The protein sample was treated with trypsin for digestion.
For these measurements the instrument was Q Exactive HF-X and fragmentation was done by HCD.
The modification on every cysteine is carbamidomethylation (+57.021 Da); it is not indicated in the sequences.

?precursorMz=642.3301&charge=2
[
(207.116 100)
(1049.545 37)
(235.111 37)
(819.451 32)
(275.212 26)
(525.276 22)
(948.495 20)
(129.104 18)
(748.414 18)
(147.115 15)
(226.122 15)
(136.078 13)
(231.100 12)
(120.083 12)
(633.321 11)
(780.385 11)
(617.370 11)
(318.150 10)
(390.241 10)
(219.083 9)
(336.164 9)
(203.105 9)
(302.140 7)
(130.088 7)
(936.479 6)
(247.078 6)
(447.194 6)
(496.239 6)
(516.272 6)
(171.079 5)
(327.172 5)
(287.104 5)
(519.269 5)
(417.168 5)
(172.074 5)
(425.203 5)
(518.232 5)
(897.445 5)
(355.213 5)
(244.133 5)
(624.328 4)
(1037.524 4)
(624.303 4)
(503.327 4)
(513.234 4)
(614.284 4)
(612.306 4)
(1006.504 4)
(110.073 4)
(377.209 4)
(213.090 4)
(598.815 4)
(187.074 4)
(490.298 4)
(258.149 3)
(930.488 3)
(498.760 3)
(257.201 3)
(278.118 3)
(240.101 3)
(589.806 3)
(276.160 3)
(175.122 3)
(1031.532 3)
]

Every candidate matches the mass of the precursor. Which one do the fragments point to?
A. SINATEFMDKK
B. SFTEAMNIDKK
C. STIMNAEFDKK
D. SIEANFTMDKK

It is B, SFTEAMNIDKK.

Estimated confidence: 99%
Identified fragments: 207.116 = a2, 1049.545 = y9, 235.111 = b2, 819.451 = y7, 275.212 = y2, 525.276 = y9(2+), 948.495 = y8, 129.104 = y1-H2O, 748.414 = y6, 147.115 = y1, 231.100 = internal-TE, 120.083 = Imm-F, 633.321 = precursor-H2O(2+), 617.370 = y5, 318.150 = b3-H2O, 390.241 = y3, 336.164 = b3, 203.105 = internal-TE-CO, 302.140 = internal-TEA, 130.088 = y1-NH3, 447.194 = b4-H2O, 516.272 = y9-H2O(2+), 518.232 = b5-H2O, 244.133 = internal-DK, 503.327 = y4, 213.090 = internal-TE-H2O, 598.815 = y10(2+), 930.488 = y8-H2O, 257.201 = y2-H2O, 589.806 = y10-H2O(2+), 1031.532 = y9-H2O